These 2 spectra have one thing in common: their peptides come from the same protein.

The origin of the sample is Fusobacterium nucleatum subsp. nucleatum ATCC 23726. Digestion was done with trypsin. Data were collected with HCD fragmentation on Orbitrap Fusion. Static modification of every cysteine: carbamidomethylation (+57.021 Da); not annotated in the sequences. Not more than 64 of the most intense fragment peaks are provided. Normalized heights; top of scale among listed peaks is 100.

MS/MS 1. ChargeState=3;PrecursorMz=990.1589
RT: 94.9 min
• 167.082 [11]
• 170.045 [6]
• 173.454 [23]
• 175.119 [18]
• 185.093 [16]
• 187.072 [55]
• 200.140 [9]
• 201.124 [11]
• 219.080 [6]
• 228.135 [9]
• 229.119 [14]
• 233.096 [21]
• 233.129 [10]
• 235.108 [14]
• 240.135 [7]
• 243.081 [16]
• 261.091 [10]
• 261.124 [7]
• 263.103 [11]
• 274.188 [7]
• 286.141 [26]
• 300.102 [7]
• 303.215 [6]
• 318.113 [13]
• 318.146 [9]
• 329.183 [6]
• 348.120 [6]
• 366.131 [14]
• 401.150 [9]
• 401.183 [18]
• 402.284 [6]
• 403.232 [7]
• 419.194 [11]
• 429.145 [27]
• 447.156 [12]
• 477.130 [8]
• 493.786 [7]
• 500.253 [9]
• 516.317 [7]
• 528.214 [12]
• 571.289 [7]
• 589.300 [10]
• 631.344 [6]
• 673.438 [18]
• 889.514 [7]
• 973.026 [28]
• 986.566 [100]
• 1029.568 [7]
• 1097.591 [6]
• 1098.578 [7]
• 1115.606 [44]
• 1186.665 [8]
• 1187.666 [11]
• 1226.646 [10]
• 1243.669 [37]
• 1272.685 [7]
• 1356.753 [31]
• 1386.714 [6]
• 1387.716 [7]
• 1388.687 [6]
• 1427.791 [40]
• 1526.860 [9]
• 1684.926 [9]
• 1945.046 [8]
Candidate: EMGEVYSDLPYGTVALQEPSEGTIVKR (almost certain)
Annotation:
y1: 175.12
y2: 303.22
y3: 402.28
y6: 673.44
y8: 889.51
y9: 986.57
y9^2: 493.79
y10: 1115.61
y11: 1243.67
y12: 1356.75
y13: 1427.79
y14: 1526.86
y16: 1684.93
y18: 1945.05
y18^2: 973.03
y19^2: 1029.57
b2: 261.09
b3: 318.11
b4: 447.16
y10-H2O: 1097.59
y10-NH3: 1098.58
y11-NH3: 1226.65
b2-H2O: 243.08
b3-H2O: 300.10
b4-H2O: 429.15
b5-H2O: 528.21
b26-H2O^2: 1388.69
a2: 233.10
int(PS-H2O): 167.08
int(PS): 185.09
int(GE): 187.07
int(TV): 201.12
int(EV): 229.12
int(PY-CO): 233.13
int(PY): 261.12
int(GEV): 286.14
int(PYG): 318.15
int(GTVA): 329.18
int(YSD-H2O): 348.12
int(YSD): 366.13
int(PYGT): 419.19
int(PYGTVA): 589.30

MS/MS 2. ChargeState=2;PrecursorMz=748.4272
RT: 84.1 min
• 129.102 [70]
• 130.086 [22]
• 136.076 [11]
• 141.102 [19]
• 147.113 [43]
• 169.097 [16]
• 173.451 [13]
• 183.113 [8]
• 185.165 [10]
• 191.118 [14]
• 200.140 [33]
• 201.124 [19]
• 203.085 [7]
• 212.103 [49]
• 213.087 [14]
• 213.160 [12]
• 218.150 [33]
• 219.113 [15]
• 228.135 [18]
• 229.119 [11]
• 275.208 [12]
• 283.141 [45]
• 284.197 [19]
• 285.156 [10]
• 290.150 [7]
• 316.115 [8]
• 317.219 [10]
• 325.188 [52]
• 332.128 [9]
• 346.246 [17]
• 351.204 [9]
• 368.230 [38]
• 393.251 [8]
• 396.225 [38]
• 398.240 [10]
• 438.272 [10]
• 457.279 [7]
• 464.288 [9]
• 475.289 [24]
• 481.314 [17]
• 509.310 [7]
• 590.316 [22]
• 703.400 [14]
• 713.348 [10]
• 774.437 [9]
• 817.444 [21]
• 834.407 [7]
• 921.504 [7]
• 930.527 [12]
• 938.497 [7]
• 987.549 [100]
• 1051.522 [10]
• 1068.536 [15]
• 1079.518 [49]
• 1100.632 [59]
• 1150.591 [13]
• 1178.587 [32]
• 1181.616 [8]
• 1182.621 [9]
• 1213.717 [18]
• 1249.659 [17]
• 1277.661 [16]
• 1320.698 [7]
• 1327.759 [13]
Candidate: APNLLGLNIDEAKK (almost certain)
Annotation:
y1: 147.11
y2: 275.21
y3: 346.25
y4: 475.29
y5: 590.32
y6: 703.40
y7: 817.44
y8: 930.53
y9: 987.55
y10: 1100.63
y11: 1213.72
y12: 1327.76
b2: 169.10
b3: 283.14
b4: 396.23
b5: 509.31
y1-H2O: 129.10
y1-NH3: 130.09
y4-H2O: 457.28
a2: 141.10
a4: 368.23
a5: 481.31
int(AK): 200.14
int(ID-CO): 201.12
int(PN): 212.10
int(NL): 228.14
int(ID): 229.12
int(LLG): 284.20
int(GLN): 285.16
int(DEA): 316.12
int(PNL): 325.19
int(NLLG): 398.24
int(PNLL): 438.27

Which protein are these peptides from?
PASTA domain protein (HMPREF0397_0327, D5RAU2).

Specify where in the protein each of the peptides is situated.
APNLLGLNIDEAKK (70-83), EMGEVYSDLPYGTVALQEPSEGTIVKR (94-120).

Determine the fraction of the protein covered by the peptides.
The peptides cover 41 of the 200 residues, i.e. 20%.